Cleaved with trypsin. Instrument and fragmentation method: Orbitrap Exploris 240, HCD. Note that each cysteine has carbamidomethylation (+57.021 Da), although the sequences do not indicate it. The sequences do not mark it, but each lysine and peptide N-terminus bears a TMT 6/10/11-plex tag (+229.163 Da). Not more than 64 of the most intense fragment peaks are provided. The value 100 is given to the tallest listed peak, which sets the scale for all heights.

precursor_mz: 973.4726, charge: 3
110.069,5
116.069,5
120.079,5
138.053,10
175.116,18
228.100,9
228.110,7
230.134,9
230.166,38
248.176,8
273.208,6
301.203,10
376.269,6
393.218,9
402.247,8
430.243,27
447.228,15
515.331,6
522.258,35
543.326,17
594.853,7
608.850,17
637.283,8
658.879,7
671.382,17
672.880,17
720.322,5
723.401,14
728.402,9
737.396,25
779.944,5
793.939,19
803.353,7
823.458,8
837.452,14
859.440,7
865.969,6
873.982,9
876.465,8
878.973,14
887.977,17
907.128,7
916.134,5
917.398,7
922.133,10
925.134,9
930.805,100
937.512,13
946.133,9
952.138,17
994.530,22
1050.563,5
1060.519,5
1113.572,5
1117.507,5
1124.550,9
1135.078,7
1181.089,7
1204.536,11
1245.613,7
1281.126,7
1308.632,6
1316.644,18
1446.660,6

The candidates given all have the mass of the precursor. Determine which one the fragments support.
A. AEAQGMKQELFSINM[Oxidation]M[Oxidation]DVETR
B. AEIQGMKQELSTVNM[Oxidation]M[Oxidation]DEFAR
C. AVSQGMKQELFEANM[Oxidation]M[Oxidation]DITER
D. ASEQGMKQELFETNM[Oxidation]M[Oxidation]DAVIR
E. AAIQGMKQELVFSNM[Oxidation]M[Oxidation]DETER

Answer: B
Counting the matched b and y ions gives 3 for A, 18 for B, 2 for C, 2 for D and 2 for E.

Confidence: 99%
What each peak is: 120.079 [immonium F], 175.116 [y1], 230.166 [tag ion], 273.208 [a1], 301.203 [b1], 393.218 [y3], 402.247 [a2], 430.243 [b2], 515.331 [a3], 522.258 [y4], 543.326 [b3], 608.850 [b7++], 637.283 [y5], 671.382 [b4], 672.880 [b8++], 720.322 [y6-CH4SO], 728.402 [b5], 737.396 [b9++], 793.939 [b10++], 837.452 [b11++], 859.440 [b6], 878.973 [b12-H2O++], 887.977 [b12++], 937.512 [b13++], 952.138 [parent-CH4SO+++], 994.530 [b14++]